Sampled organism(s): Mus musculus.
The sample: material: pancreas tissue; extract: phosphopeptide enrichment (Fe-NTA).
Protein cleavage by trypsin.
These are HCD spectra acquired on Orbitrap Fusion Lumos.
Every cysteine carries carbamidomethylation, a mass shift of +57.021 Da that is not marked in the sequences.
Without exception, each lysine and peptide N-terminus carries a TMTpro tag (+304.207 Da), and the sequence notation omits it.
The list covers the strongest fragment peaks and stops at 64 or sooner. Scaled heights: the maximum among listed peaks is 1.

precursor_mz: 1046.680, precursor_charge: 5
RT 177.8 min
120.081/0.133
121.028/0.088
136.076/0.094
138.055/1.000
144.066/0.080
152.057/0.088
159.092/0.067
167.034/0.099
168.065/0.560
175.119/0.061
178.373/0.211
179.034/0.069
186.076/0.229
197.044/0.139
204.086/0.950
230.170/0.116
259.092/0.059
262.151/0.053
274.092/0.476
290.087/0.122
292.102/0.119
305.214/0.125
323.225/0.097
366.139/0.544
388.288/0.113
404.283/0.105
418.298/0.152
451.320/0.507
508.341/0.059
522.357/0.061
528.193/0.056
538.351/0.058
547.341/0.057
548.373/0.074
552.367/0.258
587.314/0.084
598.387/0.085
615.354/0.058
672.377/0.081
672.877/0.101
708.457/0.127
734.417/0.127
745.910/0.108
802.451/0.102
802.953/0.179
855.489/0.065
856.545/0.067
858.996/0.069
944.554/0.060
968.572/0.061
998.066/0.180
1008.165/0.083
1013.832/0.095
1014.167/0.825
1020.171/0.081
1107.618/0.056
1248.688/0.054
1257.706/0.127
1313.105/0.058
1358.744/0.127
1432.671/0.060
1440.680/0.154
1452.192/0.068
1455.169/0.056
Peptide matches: no reliable match
Measured neutral mass: 5228.364 Da